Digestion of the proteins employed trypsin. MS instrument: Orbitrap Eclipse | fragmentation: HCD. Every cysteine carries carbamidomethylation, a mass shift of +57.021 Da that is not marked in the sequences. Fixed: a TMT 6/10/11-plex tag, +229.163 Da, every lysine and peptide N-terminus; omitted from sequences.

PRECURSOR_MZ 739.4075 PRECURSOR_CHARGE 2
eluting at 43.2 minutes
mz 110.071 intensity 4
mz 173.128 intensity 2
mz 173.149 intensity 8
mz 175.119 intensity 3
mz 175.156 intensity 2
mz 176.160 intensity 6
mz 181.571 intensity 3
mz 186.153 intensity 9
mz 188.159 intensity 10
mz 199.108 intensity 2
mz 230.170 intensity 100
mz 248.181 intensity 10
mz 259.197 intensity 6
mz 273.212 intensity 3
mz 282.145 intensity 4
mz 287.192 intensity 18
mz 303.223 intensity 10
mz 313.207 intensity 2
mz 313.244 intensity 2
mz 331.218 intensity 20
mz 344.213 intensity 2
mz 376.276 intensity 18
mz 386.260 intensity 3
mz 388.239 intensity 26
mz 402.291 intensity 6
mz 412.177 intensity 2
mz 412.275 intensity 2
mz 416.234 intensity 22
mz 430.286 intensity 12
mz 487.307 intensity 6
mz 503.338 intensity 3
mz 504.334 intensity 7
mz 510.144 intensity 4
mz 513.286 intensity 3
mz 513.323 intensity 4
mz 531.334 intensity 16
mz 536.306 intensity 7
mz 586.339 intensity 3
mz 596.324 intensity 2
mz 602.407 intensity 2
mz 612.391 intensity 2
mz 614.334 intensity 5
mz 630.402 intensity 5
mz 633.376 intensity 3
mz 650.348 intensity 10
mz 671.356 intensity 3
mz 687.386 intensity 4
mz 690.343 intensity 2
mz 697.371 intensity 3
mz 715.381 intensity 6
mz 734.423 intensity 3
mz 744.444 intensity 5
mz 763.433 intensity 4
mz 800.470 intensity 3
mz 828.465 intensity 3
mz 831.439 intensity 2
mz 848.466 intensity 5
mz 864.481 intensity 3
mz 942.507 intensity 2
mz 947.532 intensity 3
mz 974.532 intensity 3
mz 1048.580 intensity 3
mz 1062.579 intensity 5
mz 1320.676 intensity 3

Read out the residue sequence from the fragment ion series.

Precursor neutral mass is 1476.800 Da (m/z 739.4075, charge state 2+).

y-ion series, C-terminus onward, starting at 19.018 (water plus a proton):
y1 376.276: +357.258 = K(+229.16)
y2 536.306: +160.030 = C(+57.02)
y3 650.348: +114.042 = N
y4 763.433: +113.085 = L/I
y5 864.481: +101.048 = T
y7 1062.579: +198.098 = a gap, perhaps P + T
From the final y ion to the full peptide (MH+): 415.23 = a gap, perhaps W, or A + D, or E + G, after taking off the terminal +229.16

b series, N-terminal end first, starting from the mass of a proton (1.007):
b1 287.192: +286.185 = G with the terminal +229.16
b2 416.234: +129.042 = E
b3 513.286: +97.052 = P
b4 614.334: +101.048 = T
b5 715.381: +101.047 = T
b6 828.465: +113.084 = L/I
b7 942.507: +114.042 = N
Subtract the last b ion from the whole peptide (MH+, less water): 517.29 = a gap, perhaps C(+57.02) + K(+229.16)

Matched peptide: GEPTTLNCK. Calculated mass: 1476.801 Da. The ladders do not distinguish L from I.

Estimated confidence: 99%
Identified fragments: 230.170 [tag ion] | 388.239 [a2+] | 416.234 [b2+] | 376.276 [y1+] | 287.192 [b1+] | 650.348 [y3+] | 536.306 [y2+] | 259.197 [a1+] | 715.381 [b5+] | 1062.579 [y7+] | 614.334 [b4+] | 687.386 [a5+] | 763.433 [y4+] | 697.371 [b5-H2O+] | 586.339 [a4+] | 800.470 [a6+] | 864.481 [y5+] | 513.286 [b3+] | 828.465 [b6+] | 942.507 [b7+]